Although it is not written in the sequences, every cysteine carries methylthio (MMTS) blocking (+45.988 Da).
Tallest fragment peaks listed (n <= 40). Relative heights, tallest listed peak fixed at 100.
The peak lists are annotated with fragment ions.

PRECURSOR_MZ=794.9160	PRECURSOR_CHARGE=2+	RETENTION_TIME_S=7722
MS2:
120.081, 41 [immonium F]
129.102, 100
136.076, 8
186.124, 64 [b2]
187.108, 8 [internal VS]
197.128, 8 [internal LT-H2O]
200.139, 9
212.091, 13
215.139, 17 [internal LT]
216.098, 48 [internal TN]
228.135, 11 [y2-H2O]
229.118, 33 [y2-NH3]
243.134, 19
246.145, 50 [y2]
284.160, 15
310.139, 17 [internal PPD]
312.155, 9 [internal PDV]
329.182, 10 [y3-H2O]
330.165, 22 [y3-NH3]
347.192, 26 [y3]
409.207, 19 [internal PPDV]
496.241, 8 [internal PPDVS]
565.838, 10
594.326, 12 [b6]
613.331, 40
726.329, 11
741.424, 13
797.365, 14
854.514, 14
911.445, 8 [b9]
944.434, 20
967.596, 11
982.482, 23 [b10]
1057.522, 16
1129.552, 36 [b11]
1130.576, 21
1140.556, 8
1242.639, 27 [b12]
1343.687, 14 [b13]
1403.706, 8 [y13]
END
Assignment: GKPPDVSTEAFLTNL
Certainty: confident
Modified residues: none | Chemical formula: C71H113N17O24 | Calculated monoisotopic mass: 1587.8144 Da | Backbone bonds with an ion: 7 of 14 | Residues whose order the peaks leave open: G1-K2, P3-V6, S7-E9, N14-L15

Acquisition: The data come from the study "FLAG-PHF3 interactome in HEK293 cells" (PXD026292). The material is from Homo sapiens. Sample conditions: strain: HEK293T; material: cells (anti-FLAG immunoprecipitate); time: 48 h after transfection. The peptides come from proteins digested with trypsin. Fragment spectra were generated by HCD and measured on Q Exactive.